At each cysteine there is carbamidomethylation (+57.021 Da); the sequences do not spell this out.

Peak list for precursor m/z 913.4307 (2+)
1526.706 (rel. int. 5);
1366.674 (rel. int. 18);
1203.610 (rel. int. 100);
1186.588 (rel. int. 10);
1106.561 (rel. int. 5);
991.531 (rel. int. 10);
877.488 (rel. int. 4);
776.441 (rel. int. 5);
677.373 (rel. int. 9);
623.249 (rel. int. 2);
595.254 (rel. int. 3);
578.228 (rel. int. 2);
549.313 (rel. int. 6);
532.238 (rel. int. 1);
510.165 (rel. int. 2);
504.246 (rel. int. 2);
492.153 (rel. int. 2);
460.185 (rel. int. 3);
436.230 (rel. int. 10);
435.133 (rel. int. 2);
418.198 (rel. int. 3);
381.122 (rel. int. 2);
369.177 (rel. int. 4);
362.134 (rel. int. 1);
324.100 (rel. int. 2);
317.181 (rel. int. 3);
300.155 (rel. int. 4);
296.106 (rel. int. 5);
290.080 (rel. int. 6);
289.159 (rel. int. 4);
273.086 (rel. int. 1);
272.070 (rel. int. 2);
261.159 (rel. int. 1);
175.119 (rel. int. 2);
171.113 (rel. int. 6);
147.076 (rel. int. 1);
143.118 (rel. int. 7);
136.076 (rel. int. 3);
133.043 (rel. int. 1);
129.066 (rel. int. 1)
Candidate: GIECYPDNTVQIFNR [99%]
PTMs: only the fixed ones | Elemental formula: C79H120N22O26S | Mass error: +0.2 ppm | Intensity explained: 90% | Cleavages seen: 13 of 14 | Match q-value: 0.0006 | Protein: Conserved repeat domain protein (Fjoh_3952, A5FCV7) | Taxon: Flavobacterium johnsoniae | Neutral mass: 1824.847 Da
Fragment ions:
ion	m/z
y1	175.119
y2	289.159
y3	436.230
y4	549.313
y5	677.373
y6	776.441
y7	877.488
y8	991.531
y9	1106.561
y10	1203.610
y11	1366.674
y12	1526.706
b2	171.113
b3	300.155
b4	460.185
b5	623.249
y10-NH3	1186.588
a2	143.118
a5	595.254
IF internal	261.159
EC-H2O internal	272.070
EC internal	290.080
CY-CO internal	296.106
CY internal	324.100
imm. C(cam)	133.043
imm. Y	136.076

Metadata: The sample was obtained from Flavobacterium johnsoniae. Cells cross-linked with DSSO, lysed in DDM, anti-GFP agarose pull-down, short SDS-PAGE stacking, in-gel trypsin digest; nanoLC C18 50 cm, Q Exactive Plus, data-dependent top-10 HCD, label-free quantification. The sample: strain: CJ1827 (streptomycin-resistant derivative of ATCC 17061); material: cell lysate; medium: Casitone Yeast Extract (CYE); extract: anti-GFP co-immunoprecipitation after DSSO cross-linking. Proteolysis: trypsin. The data come from Q Exactive Plus. Peaks come from MaxQuant's processed lists, in which most multiply charged fragments are given as 1+.